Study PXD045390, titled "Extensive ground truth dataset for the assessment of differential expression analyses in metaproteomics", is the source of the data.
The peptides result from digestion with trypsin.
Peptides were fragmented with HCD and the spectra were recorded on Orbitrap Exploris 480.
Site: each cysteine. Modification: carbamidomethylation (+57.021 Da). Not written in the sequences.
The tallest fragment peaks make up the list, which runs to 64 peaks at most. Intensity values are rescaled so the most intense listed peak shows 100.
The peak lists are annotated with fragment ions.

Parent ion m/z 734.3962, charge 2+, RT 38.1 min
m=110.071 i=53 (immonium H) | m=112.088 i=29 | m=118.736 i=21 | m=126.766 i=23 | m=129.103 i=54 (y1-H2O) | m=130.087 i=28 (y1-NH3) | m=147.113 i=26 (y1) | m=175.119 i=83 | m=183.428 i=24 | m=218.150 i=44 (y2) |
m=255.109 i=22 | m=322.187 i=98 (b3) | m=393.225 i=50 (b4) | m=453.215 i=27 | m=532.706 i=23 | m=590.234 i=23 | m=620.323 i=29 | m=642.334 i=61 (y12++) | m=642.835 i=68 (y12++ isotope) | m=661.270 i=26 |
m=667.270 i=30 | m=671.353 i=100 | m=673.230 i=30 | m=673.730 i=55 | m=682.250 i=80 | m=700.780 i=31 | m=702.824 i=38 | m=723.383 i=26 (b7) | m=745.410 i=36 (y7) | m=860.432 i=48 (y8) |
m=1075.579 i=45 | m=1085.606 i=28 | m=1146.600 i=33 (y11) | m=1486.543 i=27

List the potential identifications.
LAHASKN[Deamidated]GEVELAK
Certainty: secure
Competing matches: n/a

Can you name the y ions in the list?
y1, y2, y7, y8, y11 and y12.

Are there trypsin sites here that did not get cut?
The missed-cleavage count is 1, with no cut after K6.

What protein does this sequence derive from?
ATP-dependent Clp protease ATP-binding subunit ClpX (clpX, Q1MIM6, Rhizobium johnstonii), residues 101 to 114; it is shared, with other genes numbering 1.

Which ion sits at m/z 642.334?
The peak at m/z 642.334 is assigned to y12++, which represents the last 12 residues (HASKNGEVELAK), charge 2+.